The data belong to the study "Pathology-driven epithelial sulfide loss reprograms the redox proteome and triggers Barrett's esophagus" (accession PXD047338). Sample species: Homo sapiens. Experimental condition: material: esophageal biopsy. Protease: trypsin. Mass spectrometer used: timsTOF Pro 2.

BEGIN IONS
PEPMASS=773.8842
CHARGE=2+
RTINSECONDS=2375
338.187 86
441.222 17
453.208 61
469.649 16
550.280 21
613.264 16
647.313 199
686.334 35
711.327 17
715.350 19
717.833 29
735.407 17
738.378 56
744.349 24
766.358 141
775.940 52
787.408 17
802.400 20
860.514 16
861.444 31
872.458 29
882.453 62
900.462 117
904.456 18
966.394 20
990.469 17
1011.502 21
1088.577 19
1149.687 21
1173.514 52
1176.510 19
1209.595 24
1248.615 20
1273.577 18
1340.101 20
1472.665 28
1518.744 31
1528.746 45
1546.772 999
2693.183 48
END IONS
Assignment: LGEKEETIPPDYR (fairly high, 90%)
Modifications: none | Error: -8.8 ppm | Explained intensity: 61% | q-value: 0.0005 | Organism: Homo sapiens | Measured neutral mass: 1545.754 Da | Residues whose order the peaks leave open: L1-E6, T7-I8, Y12-R13
Ions assigned: y3 453.21; y5 647.31; b6 686.33; y7 861.44; b8-18 882.45; b8 900.46; b11 1209.60; parent 1546.77